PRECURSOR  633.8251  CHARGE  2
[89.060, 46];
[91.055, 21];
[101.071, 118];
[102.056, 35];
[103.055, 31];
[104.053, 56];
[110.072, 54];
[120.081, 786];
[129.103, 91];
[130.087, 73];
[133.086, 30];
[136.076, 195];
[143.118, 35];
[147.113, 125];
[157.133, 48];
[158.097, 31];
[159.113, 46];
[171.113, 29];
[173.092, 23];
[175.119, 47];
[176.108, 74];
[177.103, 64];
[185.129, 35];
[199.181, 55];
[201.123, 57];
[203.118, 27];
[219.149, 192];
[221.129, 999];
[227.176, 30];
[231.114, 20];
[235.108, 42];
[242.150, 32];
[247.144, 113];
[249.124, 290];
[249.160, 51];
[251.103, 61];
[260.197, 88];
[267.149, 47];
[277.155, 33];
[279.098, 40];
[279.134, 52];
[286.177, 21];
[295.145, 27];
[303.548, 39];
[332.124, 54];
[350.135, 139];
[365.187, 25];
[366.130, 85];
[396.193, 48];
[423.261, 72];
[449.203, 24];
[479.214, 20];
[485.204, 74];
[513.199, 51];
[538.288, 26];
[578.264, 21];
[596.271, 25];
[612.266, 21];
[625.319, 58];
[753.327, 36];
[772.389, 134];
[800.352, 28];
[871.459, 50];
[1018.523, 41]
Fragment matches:
147.113	y1
260.197	y2
423.261	y3
538.288	y4
625.319	y5
772.389	y6
871.459	y7
1018.523	y8
249.124	b2
396.193	b3
129.103	y1-H2O
130.087	y1-NH3
231.114	b2-H2O
221.129	a2
219.149	int FV-CO
235.108	int FS
247.144	int FV
249.160	int YL-CO
251.103	int DY-CO
267.149	int FF-CO
277.155	int YL
279.098	int DY
295.145	int FF
332.124	int FSD-H2O
350.135	int FSD
366.130	int SDY
449.203	int VFSD
479.214	int SDYL
513.199	int FSDY
120.081	immonium F
136.076	immonium Y
Rank 1: TFFVFSDYLK (prob. 99%)
Molecular formula: C64H87N11O16
Calculated mass: 1265.6332 Da
Explained intensity: 75%
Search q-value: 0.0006
Source protein: Transketolase (tkt, P66962)
Location: 432-441
Taxon: Staphylococcus aureus
Neutral mass: 1265.636 Da
Order taken from the database: T1-F2

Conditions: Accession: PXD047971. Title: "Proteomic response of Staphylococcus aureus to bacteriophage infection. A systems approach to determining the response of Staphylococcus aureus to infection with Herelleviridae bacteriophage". Taxonomy: Staphylococcus aureus. The study asks how a phage-resistant clinical Staphylococcus aureus strain of sequence type 239 responds to infection with a Herelleviridae phage. Exponential cultures were either infected with phage vB_SauM-515A1 at MOI 10 or left uninfected for 30 min, in three biological replicates, and analysed by proteomics alongside transcriptomics. Conditions of this sample: strain: SA191REV (sequence type 239); material: cells; medium: LB. Digestion protease: trypsin. What were the spectra measured on? Q Exactive HF.